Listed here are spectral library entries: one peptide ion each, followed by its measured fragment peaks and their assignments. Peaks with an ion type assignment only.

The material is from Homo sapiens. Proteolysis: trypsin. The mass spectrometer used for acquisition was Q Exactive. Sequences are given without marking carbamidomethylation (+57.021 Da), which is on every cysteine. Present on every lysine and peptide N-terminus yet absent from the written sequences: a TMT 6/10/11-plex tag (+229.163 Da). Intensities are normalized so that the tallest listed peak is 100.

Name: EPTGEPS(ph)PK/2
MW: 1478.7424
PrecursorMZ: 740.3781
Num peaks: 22
171.112 3 int PT-CO
199.107 4 int PT
230.170 100 whole tag
238.118 4 int PTG-H2O
256.129 3 int PTG
331.217 31 a1
359.212 51 b1
376.275 19 y1
385.171 8 int PTGE
456.265 3 b2
473.328 59 y2
542.350 4 y3-H3PO4
557.312 6 b3
614.332 8 b4
639.402 24 y4-H3PO4
691.391 27 p-H3PO4(2+)
715.381 16 a5
743.377 28 b5
825.467 4 y6-H3PO4
909.452 10 b7-H3PO4
926.511 4 y7-H3PO4
1023.567 14 y8-H3PO4
Reliability: 99%

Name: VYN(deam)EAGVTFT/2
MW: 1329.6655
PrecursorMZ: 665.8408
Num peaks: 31
120.065 3 y1
120.080 100 imm(F)
136.075 3 imm(Y)
157.097 1 int GV
183.112 4 int VT-H2O
201.123 3 int VT
217.081 1 int N(deam)E-CO
230.169 29 whole tag
240.133 8 int GVT-H2O
245.076 2 int N(deam)E
249.122 16 y2-H2O
258.144 3 int GVT
267.133 7 y2
301.243 15 a1
329.181 2 int AGVT
329.237 30 b1
350.170 4 y3-H2O
464.306 4 a2
492.300 20 b2
607.326 77 b3
708.373 6 a4
718.361 1 b4-H2O
736.368 45 b4
779.411 5 a5
807.405 19 b5
836.432 5 a6
846.414 3 b6-H2O
864.426 43 b6
935.500 8 a7
963.493 5 b7
1046.531 6 b8-H2O
Reliability: 99%

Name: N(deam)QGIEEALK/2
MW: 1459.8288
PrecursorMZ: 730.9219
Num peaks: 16
230.169 100 whole tag
345.196 55 b1
376.274 58 y1
473.254 7 b2
489.358 10 y2
530.275 8 b3
560.394 11 y3
615.365 8 a4
643.359 8 b4
689.437 8 y4
772.400 10 b5
818.479 5 y5
901.443 9 b6
972.479 9 b7
1099.617 5 y8-NH3
1116.637 7 y8
Reliability: 99%